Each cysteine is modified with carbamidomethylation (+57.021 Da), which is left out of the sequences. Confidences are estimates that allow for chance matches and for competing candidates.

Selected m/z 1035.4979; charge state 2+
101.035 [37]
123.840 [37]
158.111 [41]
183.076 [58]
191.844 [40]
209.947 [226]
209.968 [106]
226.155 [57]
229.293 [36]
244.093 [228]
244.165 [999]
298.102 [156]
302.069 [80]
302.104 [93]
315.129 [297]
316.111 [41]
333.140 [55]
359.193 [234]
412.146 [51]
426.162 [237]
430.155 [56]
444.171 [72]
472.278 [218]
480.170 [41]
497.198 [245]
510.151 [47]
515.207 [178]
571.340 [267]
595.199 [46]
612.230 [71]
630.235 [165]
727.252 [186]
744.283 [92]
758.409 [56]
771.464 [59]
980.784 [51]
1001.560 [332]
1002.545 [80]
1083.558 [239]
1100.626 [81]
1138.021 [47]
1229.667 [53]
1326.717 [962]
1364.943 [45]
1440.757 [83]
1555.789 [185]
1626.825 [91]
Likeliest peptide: EADQADNPEVTETVVLDPK
Reliability: confident, 99%
Modified residues: none; Formula: C87H140N22O36; Mass error: +0.6 ppm; Cleavages seen: 13 of 18; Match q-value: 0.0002; Neutral mass: 2068.981 Da; Residues the ladder does not order: E1-D3, T11-E12, T13-V14, P18-K19
Peak annotations: 183.076: b2-H2O, 226.155: y2-H2O, 244.093: internal DQ, 244.165: y2, 298.102: b3-H2O, 315.129: internal ADQ, 316.111: b3, 359.193: y3, 426.162: b4-H2O, 430.155: internal DQAD, 444.171: b4, 472.278: y4, 497.198: b5-H2O, 515.207: b5, 571.340: y5, 612.230: b6-H2O, 630.235: b6, 727.252: b7-NH3, 744.283: b7, 771.464: y7, 1001.560: y9, 1100.626: y10, 1229.667: y11, 1326.717: y12, 1440.757: y13, 1555.789: y14, 1626.825: y15

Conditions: This one is from Arabidopsis thaliana. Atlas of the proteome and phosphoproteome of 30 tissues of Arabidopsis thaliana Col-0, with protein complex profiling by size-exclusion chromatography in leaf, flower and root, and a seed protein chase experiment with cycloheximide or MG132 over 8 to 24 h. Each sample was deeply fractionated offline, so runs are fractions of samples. Experimental condition: strain: Columbia-0; genotype: wild type. Enzyme: trypsin. Instrument: Q Exactive HF, HCD.